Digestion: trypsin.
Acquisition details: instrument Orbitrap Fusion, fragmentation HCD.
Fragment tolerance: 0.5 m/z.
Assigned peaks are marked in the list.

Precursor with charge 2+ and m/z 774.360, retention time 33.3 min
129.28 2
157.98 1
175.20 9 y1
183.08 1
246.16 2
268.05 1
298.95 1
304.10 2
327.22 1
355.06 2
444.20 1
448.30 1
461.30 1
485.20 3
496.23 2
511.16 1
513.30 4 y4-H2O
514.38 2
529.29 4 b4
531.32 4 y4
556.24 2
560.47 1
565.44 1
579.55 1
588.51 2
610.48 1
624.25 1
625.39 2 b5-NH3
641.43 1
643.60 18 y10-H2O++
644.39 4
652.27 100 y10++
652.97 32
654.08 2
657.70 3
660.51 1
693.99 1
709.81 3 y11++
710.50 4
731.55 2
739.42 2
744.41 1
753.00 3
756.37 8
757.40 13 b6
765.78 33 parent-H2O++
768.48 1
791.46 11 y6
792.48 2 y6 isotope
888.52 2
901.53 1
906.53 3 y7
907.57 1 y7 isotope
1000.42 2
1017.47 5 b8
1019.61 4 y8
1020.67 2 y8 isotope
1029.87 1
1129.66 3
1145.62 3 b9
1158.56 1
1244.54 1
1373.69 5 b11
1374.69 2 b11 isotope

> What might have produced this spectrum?
- EDQRIDMEQVER, 0.99

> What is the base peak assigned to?
m/z 652.27 is due to y10++, that is, the last 10 residues (QRIDMEQVER), charge 2+.

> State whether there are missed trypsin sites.
Total missed: 1 (after R4).

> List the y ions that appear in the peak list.
y1, y4, y6, y7, y8, y10 and y11.